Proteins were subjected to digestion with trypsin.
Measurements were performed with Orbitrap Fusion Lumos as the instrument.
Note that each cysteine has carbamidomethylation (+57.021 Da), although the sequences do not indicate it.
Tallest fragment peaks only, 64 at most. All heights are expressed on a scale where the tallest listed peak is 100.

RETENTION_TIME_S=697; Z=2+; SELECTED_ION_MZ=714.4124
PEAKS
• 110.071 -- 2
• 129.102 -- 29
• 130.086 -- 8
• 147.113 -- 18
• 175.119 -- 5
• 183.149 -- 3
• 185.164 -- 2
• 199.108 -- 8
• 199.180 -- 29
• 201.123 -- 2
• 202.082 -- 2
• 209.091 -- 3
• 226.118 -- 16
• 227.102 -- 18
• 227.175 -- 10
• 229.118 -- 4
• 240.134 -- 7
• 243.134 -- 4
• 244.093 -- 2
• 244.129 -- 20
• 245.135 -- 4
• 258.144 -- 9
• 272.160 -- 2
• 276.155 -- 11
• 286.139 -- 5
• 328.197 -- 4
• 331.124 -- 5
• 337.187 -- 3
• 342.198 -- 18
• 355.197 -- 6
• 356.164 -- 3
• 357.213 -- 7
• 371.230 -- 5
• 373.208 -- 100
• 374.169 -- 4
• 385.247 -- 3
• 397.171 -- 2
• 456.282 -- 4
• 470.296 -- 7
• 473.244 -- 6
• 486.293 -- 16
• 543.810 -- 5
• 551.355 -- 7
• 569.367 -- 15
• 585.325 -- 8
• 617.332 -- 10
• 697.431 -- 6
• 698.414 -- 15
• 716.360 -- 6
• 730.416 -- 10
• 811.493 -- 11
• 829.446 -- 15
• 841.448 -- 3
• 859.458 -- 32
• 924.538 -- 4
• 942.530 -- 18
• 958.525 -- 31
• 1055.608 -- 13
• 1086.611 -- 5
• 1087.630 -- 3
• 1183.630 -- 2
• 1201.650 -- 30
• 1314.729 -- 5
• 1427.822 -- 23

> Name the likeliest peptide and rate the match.
LLDKVELMLPEK
Assignment confidence: 0.99
Not ruled out: none found

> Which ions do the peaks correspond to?
129.102 -> y1-H2O, 130.086 -> y1-NH3, 147.113 -> y1, 199.108 -> internal PE-CO, 199.180 -> a2, 201.123 -> internal LD-CO, 209.091 -> internal PE-H2O, 227.102 -> internal PE, 227.175 -> b2, 229.118 -> internal LD, 243.134 -> internal EL, 244.129 -> internal DK, 258.144 -> y2-H2O, 276.155 -> y2, 342.198 -> b3, 355.197 -> y3-H2O, 357.213 -> internal LDK, 373.208 -> y3, 456.282 -> internal LDKV, 470.296 -> b4, 473.244 -> internal VELM, 486.293 -> y4, 543.810 -> y9(2+), 551.355 -> b5-H2O, 569.367 -> b5, 617.332 -> y5, 698.414 -> b6, 730.416 -> y6, 811.493 -> b7, 841.448 -> y7-H2O, 859.458 -> y7, 942.530 -> b8, 958.525 -> y8, 1055.608 -> b9, 1086.611 -> y9, 1183.630 -> y10-H2O, 1201.650 -> y10, 1314.729 -> y11, 1427.822 -> parent

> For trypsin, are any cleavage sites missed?
1 found, after K4.